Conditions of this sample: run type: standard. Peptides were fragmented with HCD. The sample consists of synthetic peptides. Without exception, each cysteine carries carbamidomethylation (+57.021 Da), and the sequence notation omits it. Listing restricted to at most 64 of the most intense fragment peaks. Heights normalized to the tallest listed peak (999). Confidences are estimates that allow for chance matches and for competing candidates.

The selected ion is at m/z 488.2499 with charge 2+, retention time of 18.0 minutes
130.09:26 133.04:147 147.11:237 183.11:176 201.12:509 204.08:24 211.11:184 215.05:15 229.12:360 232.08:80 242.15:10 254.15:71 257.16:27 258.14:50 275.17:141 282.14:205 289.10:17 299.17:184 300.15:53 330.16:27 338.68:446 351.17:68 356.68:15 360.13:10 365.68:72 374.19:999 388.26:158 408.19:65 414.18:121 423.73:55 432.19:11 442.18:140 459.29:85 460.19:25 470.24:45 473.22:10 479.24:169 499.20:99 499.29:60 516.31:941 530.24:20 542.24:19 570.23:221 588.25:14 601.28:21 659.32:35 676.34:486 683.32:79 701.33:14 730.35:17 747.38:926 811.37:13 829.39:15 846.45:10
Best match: EVACGALQK 99%
Elemental formula: C40H70N12O14S
Monoisotopic mass: 974.4855 Da
Intensity explained: 90%
Bonds covered: 8 of 8
Precursor neutral mass: 974.485 Da
Annotation:
147.11 → y1 +K
275.17 → y2 +Q
388.26 → y3 +L
459.29 → y4 +A
516.31 → y5 +G
676.34 → y6 +C
338.68 → y6^2
747.38 → y7 +A
374.19 → y7^2
846.45 → y8 +V
423.73 → y8^2
229.12 → b2 +EV
300.15 → b3 +A
460.19 → b4 +C
588.25 → b6 +GA
701.33 → b7 +L
829.39 → b8 +Q
130.09 → y1-NH3
257.16 → y2-H2O
258.14 → y2-NH3
499.29 → y5-NH3
659.32 → y6-NH3
330.16 → y6-NH3^2
730.35 → y7-NH3
365.68 → y7-NH3^2
211.11 → b2-H2O
282.14 → b3-H2O
442.18 → b4-H2O
499.20 → b5-H2O
570.23 → b6-H2O
683.32 → b7-H2O
811.37 → b8-H2O
201.12 → a2
432.19 → a4
479.24 → parent-H2O^2
204.08 → internal-AC-CO
232.08 → internal-AC
242.15 → internal-LQ
289.10 → internal-ACG
360.13 → internal-ACGA
133.04 → immonium C(cam)